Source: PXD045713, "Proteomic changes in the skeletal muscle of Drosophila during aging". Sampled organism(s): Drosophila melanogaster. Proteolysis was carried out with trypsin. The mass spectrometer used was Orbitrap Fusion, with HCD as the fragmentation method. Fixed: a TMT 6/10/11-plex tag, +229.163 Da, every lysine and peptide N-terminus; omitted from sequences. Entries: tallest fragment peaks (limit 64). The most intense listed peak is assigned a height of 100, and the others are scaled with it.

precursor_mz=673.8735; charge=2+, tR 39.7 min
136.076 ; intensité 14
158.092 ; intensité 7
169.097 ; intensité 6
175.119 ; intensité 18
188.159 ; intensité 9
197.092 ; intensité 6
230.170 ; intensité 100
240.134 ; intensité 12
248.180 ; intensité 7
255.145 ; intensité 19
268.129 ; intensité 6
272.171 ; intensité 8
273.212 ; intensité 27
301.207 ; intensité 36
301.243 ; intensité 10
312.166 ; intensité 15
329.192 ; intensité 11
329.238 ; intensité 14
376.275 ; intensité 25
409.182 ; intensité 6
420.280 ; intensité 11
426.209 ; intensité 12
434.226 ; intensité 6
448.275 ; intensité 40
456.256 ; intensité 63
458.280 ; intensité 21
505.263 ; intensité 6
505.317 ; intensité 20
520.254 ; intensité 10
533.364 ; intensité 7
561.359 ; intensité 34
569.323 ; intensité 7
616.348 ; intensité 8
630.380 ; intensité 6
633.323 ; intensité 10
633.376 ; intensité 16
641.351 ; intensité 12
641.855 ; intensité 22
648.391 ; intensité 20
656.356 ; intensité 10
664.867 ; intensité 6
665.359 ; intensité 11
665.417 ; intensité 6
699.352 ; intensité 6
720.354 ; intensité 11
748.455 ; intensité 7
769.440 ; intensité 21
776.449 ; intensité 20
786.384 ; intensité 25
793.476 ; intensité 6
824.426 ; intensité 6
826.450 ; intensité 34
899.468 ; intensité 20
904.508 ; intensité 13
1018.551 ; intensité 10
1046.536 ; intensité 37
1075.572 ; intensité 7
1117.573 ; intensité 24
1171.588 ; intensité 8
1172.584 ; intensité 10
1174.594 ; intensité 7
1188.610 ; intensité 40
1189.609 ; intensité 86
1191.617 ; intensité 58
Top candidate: AFISQQNGPR - 50%; or AFLSQQNGPR - 50%
I/L variants: identical fragment masses.
Precursor neutral mass: 1345.732 Da
Ions assigned for the first candidate: 158.09 [y1-17] | 175.12 [y1] | 230.17 [intact tag] | 255.15 [y2-17] | 272.17 [y2] | 273.21 [a1] | 301.21 [b1] | 312.17 [y3-17] | 329.19 [y3] | 420.28 [a2] | 426.21 [y4-17] | 448.28 [b2] | 533.36 [a3] | 561.36 [b3] | 630.38 [b4-18] | 648.39 [b4] | 664.87 [prec-18^2] | 665.36 [prec-17^2] | 699.35 [y6] | 748.46 [a5] | 776.45 [b5] | 786.38 [y7] | 899.47 [y8] | 904.51 [b6] | 1018.55 [b7] | 1046.54 [y9] | 1075.57 [b8]